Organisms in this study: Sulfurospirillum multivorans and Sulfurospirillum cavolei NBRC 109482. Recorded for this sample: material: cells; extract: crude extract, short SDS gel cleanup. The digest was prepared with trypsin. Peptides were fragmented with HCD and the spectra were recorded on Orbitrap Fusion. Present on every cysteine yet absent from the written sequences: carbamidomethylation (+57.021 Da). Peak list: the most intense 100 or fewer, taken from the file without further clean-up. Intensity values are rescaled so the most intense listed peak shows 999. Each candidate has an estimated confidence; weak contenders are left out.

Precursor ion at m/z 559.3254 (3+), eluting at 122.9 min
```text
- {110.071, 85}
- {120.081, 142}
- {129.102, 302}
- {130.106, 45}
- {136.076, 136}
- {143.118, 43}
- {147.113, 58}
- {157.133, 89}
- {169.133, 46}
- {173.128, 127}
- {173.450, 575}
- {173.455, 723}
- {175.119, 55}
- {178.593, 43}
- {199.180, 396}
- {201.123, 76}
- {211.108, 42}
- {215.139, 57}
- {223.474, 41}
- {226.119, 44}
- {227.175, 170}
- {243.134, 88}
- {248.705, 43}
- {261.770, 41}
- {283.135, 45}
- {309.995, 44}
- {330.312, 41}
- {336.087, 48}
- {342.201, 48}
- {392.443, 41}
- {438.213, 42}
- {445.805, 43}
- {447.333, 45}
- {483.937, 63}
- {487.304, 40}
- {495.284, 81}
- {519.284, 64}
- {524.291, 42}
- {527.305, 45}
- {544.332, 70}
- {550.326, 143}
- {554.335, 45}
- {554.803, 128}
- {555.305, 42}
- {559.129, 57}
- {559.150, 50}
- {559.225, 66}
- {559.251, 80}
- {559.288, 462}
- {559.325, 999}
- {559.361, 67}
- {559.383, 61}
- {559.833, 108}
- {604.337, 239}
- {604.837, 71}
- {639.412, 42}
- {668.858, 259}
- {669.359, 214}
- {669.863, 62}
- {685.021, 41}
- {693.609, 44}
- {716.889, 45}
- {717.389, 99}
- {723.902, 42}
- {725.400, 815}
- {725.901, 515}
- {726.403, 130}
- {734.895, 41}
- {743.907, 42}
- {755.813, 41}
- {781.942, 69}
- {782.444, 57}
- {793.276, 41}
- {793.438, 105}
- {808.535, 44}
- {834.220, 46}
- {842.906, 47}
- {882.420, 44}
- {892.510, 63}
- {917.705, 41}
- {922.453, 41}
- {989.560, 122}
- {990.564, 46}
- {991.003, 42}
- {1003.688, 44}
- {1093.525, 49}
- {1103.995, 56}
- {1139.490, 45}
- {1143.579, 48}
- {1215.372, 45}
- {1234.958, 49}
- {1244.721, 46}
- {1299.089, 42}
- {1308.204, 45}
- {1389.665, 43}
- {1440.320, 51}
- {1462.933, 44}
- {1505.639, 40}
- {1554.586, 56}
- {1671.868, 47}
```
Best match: LILEVAAHLGDNRVR
Posterior probability: 99%
Molecular formula: C73H126N24O21; Monoisotopic mass: 1674.9529 Da; Precursor error: +0.9 ppm; Backbone bonds with an ion: 8 of 14; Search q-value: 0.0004; Order not shown by the fragments: A7-D11, N12-V14
What each peak is: 110.07 (H immonium), 175.12 (y1), 199.18 (a2), 227.18 (b2), 342.20 (internal LEV), 483.94 (y13 3+), 519.28 (y9 2+), 527.31 (y4-NH3), 544.33 (y4), 554.80 (y10 2+), 555.31 (y10 2+ isotope), 559.33 (p 3+), 604.34 (y11 2+), 604.84 (y11 2+ isotope), 639.41 (b6), 668.86 (y12 2+), 669.36 (y12 2+ isotope), 669.86 (y12 2+ 2nd isotope), 716.89 (y13-NH3 2+), 725.40 (y13 2+), 725.90 (y13 2+ isotope), 726.40 (y13 2+ 2nd isotope), 781.94 (y14 2+), 782.44 (y14 2+ isotope)